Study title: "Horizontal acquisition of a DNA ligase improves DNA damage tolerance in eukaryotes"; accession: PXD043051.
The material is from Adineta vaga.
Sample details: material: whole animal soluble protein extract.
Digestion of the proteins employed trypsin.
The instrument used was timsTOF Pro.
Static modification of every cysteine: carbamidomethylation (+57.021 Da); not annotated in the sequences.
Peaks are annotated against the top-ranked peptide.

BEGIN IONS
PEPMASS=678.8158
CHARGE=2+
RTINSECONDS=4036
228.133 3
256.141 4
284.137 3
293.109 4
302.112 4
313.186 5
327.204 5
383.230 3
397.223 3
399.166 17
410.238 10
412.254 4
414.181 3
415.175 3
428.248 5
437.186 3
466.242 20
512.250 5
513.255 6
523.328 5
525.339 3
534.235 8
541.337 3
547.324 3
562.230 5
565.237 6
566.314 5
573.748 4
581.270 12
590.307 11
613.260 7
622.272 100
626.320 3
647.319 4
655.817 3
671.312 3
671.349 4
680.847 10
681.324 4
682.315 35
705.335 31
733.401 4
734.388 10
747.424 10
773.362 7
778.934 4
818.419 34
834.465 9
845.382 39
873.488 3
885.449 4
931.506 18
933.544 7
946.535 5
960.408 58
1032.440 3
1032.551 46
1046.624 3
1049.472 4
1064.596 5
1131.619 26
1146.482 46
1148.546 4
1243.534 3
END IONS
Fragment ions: int. WD at 302.112, b3 at 397.223, int. PWD at 399.166, y7-H2O^2 at 414.181, y4 at 466.242, b4 at 512.250, int. PWDY at 562.230, y9-NH3^2 at 565.237, y9^2 at 573.748, y5 at 581.270, y10-H2O^2 at 613.260, y10^2 at 622.272, y6 at 682.315, y7 at 845.382, y8 at 960.408, y9 at 1146.482, y10 at 1243.534
Matches:
* LPWDYTDFSGR (99%)
Molecular formula: C63H85N15O19
Calculated mass: 1355.6146 Da
Mass error: +1.8 ppm
Backbone bonds with an ion: 7 of 10
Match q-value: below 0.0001
Neutral mass: 1355.617 Da